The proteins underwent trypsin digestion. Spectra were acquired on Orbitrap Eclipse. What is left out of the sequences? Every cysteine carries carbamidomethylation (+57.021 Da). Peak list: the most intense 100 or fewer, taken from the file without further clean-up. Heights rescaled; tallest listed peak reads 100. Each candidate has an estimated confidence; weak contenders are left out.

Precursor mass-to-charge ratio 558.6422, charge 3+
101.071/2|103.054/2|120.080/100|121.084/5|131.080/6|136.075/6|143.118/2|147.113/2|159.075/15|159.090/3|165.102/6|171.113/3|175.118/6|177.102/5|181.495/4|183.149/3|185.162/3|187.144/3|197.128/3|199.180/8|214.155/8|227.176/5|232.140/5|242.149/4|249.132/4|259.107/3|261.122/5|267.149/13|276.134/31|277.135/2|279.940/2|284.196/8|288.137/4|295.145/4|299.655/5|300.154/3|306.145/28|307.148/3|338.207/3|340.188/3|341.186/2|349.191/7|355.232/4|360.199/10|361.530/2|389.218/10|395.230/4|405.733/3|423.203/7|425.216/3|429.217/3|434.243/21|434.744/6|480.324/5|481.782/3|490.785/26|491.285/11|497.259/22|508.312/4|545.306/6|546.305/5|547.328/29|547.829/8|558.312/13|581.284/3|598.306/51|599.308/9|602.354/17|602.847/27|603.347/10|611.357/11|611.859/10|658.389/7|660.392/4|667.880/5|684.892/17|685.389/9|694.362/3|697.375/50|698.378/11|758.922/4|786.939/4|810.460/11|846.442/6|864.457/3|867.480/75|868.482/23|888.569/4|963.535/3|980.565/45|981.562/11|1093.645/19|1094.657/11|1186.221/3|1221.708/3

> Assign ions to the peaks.
y1+ 175.118 | y2+ 232.140 | y3+ 360.199 | y4+ 497.259 | y4++ 249.132 | y5+ 598.306 | y5++ 299.655 | y6+ 697.375 | y6++ 349.191 | y7+ 810.460 | y7++ 405.733 | y8+ 867.480 | y8++ 434.243 | y9+ 980.565 | y9++ 490.785 | y10+ 1093.645 | y10++ 547.328 | y11+ 1221.708 | y11++ 611.357 | y12++ 684.892 | y14++ 786.939 | b2+ 159.075 | b3+ 306.145 | b6+ 694.362 | b8+ 864.457 | y5-NH3+ 581.284 | y6-H2O++ 340.188 | y9-NH3+ 963.535 | y9-H2O++ 481.782 | y11-H2O++ 602.354 | y11-NH3++ 602.847 | b3-H2O+ 288.137 | a2+ 131.080 | internal LG-CO 143.118 | internal LG 171.113 | internal LL-CO 199.180 | internal QL-CO 214.155 | internal LL 227.176 | internal QL 242.149 | internal FF-CO 267.149 | internal FQ 276.134 | internal LLG 284.196 | internal FF 295.145 | internal QLL 355.232 | internal FQL 389.218 | internal FFQ 423.203 | imm. Q 101.071 | imm. F 120.080 | imm. F isotope 121.084 | internal FQ isotope 277.135 | y5++ isotope 300.154 | b3+ isotope 307.148 | y8++ isotope 434.744 | y9++ isotope 491.285 | y10++ isotope 547.829 | y5+ isotope 599.308 | y11-NH3++ isotope 603.347 | y11++ isotope 611.859 | y12++ isotope 685.389 | y6+ isotope 698.378 | y8+ isotope 868.482 | y9+ isotope 981.562 | y10+ isotope 1094.657

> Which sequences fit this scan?
TGFFQLLGIVTHQGR
Confidence: almost certain, 99%

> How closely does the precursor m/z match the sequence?
Computed m/z 558.6423, giving -0.1 ppm error.

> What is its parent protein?
Ubiquitin carboxyl-terminal hydrolase (TGME49_311090, A0A125YG10), residues 464 to 478.